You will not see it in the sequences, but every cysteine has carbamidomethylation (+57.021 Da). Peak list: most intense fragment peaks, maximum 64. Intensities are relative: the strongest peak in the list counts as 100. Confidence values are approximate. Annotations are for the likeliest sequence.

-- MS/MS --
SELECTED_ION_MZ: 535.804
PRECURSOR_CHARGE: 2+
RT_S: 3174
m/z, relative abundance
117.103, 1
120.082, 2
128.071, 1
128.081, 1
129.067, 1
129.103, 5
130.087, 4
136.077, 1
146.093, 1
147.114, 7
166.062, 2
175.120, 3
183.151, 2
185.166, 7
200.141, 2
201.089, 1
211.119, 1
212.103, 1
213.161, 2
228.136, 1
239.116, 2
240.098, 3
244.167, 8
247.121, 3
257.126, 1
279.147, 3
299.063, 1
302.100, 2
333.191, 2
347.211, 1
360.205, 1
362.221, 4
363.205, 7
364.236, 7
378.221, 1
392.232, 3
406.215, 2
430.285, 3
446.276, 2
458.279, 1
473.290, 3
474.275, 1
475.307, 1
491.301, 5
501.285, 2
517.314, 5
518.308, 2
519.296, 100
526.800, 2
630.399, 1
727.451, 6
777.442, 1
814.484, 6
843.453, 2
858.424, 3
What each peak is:
ion	m/z
y1	175.120
b2-H2O	239.116
b2-NH3	240.098
b2	257.126
y3	333.191
y4	446.276
y5	517.314
prec-H2O++	526.800
y6	630.399
y7	727.451
y8	814.484
Putative peptide: QQSPIAISAR [0.90]
Calculated monoisotopic mass: 1069.5880 Da
Share of listed intensity explained: 14%
Cleavages seen: 7 of 9
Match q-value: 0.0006
Taxon: Bombyx mori
Precursor neutral mass: 1069.593 Da

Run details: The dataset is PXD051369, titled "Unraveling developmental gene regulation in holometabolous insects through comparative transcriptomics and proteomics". The material is from Bombyx mori. Recorded for this sample: material: whole animal; time: egg, freshly laid (white); stage: egg. Peptides were produced with trypsin as the protease. Instrument: Orbitrap Exploris 480; fragmentation: HCD.